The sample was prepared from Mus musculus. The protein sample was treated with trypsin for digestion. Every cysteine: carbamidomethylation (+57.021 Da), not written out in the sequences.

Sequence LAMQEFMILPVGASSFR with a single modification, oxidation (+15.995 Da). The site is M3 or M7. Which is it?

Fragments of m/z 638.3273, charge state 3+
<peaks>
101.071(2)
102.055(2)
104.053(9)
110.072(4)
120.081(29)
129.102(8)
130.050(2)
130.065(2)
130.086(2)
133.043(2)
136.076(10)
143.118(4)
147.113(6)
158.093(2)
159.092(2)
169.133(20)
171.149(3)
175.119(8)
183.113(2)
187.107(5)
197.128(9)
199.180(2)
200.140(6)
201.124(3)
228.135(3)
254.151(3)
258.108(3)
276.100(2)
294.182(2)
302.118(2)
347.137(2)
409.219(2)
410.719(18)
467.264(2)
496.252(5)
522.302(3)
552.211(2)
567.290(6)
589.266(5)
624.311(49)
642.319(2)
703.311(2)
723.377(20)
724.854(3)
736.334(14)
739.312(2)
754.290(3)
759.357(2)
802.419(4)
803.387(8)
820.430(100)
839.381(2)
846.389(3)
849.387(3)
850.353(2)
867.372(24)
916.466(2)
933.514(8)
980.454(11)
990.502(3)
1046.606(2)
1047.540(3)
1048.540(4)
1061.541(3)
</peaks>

The assignment to M3 agrees with b5 at 589.266 and b6 at 736.334, while the assignment to M7 does not. The modification is on M3: LAM(ox)QEFMILPVGASSFR.

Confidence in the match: secure, 98%
Fragment annotation: {"imm Q": 101.07, "imm E": 102.06, "imm M": 104.05, "imm F": 120.08, "y1-17": 158.09, "int PV-28": 169.13, "y1": 175.12, "int PV": 197.13, "int VGA": 228.14, "int PVG": 254.15, "int QE": 258.11, "int M(ox)Q": 276.10, "int AM(ox)Q": 347.14, "y3": 409.22, "y8(2+)": 410.72, "y9(2+)": 467.26, "y4": 496.25, "int M(ox)QEF": 552.21, "y5": 567.29, "b5": 589.27, "y6": 624.31, "y7": 723.38, "b6": 736.33, "y8-18": 802.42, "y8": 820.43, "a7": 839.38, "b7-17": 850.35, "b7": 867.37, "y9": 933.51, "b8": 980.45, "y10": 1046.61}